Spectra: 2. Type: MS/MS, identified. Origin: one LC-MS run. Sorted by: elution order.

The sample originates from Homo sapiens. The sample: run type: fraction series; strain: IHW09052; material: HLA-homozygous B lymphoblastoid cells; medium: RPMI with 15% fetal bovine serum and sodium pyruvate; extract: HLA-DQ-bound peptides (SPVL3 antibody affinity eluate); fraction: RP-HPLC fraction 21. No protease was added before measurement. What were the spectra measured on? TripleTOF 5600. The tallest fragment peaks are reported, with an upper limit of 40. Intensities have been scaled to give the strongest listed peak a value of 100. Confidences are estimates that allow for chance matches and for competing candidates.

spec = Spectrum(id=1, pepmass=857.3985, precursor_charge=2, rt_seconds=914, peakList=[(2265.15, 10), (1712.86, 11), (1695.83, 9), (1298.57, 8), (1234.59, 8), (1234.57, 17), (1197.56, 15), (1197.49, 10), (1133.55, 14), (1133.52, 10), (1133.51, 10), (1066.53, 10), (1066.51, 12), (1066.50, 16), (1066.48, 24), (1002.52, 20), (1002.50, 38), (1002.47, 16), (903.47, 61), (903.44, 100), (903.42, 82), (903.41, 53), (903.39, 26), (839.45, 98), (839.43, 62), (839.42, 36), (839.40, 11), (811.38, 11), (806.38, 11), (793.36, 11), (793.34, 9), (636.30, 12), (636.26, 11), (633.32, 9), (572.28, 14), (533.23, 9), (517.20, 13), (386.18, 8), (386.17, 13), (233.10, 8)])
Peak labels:
572.28 → y5-CH4SO
793.36 → b8-H2O
806.38 → y7
811.38 → b8
839.43 → y8-CH4SO
903.44 → y8
1002.50 → y9-CH4SO
1066.50 → y9
1234.59 → y11-CH4SO
1298.57 → y11
Peptide matches: {"LSGGTTMYPGIADRM[+15.9949]Q": "90%"}
Molecular formula: C71H116N20O25S2 | Cleavages seen: 4 of 15

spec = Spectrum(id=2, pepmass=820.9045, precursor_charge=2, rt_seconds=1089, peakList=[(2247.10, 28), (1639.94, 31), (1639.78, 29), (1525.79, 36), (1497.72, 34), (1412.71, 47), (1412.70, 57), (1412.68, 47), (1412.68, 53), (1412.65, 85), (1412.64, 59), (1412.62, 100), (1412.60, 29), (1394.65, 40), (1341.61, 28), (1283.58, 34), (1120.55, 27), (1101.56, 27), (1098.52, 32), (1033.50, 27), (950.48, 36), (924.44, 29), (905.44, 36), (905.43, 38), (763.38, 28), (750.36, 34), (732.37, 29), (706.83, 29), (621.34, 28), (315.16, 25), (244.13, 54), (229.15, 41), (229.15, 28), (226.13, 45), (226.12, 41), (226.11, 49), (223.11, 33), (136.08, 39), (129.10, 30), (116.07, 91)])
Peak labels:
116.07 → y1
136.08 → imm Y
229.15 → y2
244.13 → b3
315.16 → b4
706.83 → b14(2+)
763.38 → b15(2+)
905.43 → b10
1033.50 → b11
1120.55 → b12
1394.65 → b14-H2O
1412.65 → b14
Peptide matches: {"ATAASSSSLEKSYELP": "90%"}
Molecular formula: C70H113N17O28 | Cleavages seen: 7 of 15